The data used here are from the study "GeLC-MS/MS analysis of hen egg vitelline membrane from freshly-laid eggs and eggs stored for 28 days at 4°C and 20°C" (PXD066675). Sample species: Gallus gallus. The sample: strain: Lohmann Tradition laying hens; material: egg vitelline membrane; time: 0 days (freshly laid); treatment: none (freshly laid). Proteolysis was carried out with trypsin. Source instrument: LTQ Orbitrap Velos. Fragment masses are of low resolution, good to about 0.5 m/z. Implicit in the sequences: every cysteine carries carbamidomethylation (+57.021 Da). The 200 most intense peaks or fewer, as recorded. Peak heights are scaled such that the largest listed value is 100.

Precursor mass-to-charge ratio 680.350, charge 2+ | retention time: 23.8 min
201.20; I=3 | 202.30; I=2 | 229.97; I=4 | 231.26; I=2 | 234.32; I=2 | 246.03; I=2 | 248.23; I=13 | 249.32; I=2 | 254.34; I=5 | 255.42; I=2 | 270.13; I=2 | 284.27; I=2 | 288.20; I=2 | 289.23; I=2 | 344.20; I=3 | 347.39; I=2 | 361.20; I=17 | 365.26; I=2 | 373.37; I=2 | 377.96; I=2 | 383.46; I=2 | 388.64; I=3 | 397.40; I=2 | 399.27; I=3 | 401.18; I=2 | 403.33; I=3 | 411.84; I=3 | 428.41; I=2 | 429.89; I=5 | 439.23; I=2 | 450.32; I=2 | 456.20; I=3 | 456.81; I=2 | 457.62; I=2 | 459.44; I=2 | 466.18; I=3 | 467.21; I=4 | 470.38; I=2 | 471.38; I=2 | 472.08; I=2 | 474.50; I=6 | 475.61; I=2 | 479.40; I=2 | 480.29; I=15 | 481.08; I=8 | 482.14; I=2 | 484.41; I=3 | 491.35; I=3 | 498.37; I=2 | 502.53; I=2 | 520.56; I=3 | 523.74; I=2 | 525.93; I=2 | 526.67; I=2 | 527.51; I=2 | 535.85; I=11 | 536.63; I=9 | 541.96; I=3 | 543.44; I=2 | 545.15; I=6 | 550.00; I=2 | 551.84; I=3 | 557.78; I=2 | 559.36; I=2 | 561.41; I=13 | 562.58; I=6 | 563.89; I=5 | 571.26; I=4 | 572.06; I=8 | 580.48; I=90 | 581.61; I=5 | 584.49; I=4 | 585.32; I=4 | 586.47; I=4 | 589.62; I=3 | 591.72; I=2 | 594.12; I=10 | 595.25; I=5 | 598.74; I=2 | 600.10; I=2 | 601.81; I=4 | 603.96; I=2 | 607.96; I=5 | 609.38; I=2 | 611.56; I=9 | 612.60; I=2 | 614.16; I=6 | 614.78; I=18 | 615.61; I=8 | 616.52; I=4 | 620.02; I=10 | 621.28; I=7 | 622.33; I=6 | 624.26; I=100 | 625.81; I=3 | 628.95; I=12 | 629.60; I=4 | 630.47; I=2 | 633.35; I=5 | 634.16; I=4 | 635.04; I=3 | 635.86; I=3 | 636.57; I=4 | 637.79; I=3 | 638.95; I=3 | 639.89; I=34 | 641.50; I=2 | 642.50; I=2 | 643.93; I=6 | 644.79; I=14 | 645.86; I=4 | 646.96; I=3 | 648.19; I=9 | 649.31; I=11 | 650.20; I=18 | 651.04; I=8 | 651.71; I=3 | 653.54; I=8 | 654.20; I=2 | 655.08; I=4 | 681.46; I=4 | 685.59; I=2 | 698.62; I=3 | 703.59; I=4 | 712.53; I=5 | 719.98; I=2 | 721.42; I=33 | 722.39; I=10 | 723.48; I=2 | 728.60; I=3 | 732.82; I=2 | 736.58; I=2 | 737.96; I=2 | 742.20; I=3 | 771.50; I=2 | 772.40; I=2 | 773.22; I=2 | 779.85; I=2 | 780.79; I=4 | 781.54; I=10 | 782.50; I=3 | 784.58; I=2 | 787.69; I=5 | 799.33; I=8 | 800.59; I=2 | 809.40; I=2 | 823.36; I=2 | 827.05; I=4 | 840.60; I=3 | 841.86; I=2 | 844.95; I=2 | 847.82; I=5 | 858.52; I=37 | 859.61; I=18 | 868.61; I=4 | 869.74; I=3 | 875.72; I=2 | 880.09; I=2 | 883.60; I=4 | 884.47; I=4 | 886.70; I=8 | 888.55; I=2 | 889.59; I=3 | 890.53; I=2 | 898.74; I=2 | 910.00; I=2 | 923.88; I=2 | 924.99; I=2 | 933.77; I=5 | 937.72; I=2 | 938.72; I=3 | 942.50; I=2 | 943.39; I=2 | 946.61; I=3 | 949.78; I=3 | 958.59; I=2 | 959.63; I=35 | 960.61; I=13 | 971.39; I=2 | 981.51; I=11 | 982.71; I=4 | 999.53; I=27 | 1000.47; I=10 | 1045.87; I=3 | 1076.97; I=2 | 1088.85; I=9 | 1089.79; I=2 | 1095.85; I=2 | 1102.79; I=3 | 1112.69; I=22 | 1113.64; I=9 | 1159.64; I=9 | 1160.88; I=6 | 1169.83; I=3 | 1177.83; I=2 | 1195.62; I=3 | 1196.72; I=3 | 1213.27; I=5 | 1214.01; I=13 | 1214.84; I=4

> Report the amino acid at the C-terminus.
It is lysine (K).

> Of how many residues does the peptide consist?
A total of 12 residues.

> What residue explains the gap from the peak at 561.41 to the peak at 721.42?
Difference 160.01, in line with cysteine (C) with carbamidomethylation (residue mass 160.03).

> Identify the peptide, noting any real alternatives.
ISAETHCSILTK
Estimated confidence: very high
Also possible: none

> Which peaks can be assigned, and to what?
y2 (248.23), y5 (561.41), y6 (721.42), y7 (858.52), y8 (959.63), y8^2+ (480.29), y10 (1159.64), y10^2+ (580.48), y11^2+ (624.26), b2 (201.20), b4 (401.18), b7 (799.33), b9 (999.53), b10 (1112.69), y9-H2O^2+ (535.85), b9-H2O (981.51), b11-H2O (1195.62), y3 or y6^2+ (361.20), y5 13C (562.58), y6 13C (722.39), y7 13C (859.61), y8 13C (960.61), b9 13C (1000.47), b10 13C (1113.64)

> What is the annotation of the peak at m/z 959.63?
The peak at m/z 959.63 is the ion y8, which here means the last 8 residues (THCSILTK), charge 1+.

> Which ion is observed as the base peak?
m/z 624.26 = y11^2+; the last 11 residues (SAETHCSILTK), charge 2+.

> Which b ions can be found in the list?
b2, b4, b7, b9 and b10.

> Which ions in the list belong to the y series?
y2, y5, y6, y7, y8, y10 and y11.